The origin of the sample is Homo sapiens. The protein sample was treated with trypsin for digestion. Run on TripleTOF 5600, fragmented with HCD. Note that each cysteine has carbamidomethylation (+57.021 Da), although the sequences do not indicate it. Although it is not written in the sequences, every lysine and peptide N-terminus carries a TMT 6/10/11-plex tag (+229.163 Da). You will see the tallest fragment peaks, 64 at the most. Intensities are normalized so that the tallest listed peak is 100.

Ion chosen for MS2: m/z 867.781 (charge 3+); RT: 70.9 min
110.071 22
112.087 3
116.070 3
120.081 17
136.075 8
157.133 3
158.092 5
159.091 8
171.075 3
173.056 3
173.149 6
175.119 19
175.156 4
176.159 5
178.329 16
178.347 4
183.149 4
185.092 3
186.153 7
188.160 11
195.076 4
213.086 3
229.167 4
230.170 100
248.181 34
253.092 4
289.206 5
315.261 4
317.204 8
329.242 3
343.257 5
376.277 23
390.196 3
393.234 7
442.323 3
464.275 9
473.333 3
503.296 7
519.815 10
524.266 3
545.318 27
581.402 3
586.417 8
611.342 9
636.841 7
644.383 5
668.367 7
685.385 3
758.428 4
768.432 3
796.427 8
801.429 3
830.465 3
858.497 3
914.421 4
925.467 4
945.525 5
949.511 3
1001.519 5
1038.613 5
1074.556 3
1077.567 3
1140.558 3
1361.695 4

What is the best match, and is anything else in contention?
SLDVNQDSELKFNEYWR
Estimated probability: 0.99
Alternatives: -

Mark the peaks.
175.119 → y1 +R
524.266 → y3 +YW
914.421 → y6 +FNE
317.204 → b1 +S
545.318 → b3 +LD
644.383 → b4 +V
758.428 → b5 +N
1001.519 → b7 +QD
158.092 → y1-NH3
289.206 → a1
112.087 → imm. R-NH3
120.081 → imm. F
136.075 → imm. Y
159.091 → imm. W
230.170 → intact tag